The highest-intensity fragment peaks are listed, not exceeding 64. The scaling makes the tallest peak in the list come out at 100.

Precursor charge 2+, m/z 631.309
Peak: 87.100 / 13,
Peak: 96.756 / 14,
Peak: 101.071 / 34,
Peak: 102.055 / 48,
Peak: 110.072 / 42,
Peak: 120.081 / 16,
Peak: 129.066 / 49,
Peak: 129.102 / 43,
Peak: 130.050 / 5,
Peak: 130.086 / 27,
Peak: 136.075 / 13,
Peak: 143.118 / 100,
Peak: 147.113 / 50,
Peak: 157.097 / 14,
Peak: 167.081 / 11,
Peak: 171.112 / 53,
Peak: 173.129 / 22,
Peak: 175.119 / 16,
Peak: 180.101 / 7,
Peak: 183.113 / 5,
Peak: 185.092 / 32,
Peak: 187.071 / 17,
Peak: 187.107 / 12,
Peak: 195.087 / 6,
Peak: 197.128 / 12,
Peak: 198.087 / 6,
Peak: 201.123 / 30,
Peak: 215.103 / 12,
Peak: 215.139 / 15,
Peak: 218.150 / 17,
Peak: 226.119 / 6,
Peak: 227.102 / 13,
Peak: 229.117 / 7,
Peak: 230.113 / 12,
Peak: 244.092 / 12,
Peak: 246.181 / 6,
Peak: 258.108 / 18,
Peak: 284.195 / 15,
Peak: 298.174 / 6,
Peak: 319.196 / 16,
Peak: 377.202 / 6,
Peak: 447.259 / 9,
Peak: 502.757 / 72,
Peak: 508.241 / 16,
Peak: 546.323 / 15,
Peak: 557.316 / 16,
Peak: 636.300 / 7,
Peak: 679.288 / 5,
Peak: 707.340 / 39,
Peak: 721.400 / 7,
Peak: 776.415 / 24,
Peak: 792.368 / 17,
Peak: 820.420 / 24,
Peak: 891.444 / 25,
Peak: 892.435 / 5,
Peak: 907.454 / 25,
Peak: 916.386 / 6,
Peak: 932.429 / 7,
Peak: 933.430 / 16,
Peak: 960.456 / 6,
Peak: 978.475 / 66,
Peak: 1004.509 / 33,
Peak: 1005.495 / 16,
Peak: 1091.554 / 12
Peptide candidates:
1. AGEPSIAQMTEK [99%]
Calculated monoisotopic mass: 1260.6020 Da
Matched intensity: 38%
Bond coverage: 9 of 11
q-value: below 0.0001
Protein match: Alkaline phosphatase (TRIADDRAFT_54135, B3RR75)
Protein positions: 301-312
Observed mass: 1260.603 Da
Assignments: 101.071 a2; 102.055 immonium E; 129.066 b2; 129.102 y1-H2O; 130.086 y1-NH3; 147.113 y1; 230.113 a3; 258.108 b3; 298.174 int. PSI; 377.202 y3; 502.757 y9 2+; 508.241 y4; 636.300 y5; 707.340 y6; 820.420 y7; 907.454 y8; 1004.509 y9
Probable second peptide in the scan: GIISDTEVQTAK/2 at m/z 631.34, with 171.112 b2; 218.150 y2; 284.195 b3; 319.196 y3; 447.259 y4; 546.323 y5; 776.415 y7; 891.444 y8; 978.475 y9; 1091.554 y10

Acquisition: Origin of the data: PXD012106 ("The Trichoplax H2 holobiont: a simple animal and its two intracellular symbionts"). Organism of origin: Trichoplax sp. H2. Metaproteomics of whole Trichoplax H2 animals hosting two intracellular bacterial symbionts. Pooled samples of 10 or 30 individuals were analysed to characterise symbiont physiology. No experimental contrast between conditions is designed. Conditions of this sample: material: whole animals. Peptides were generated by digestion with trypsin. MS2 spectra: HCD, acquired on Q Exactive.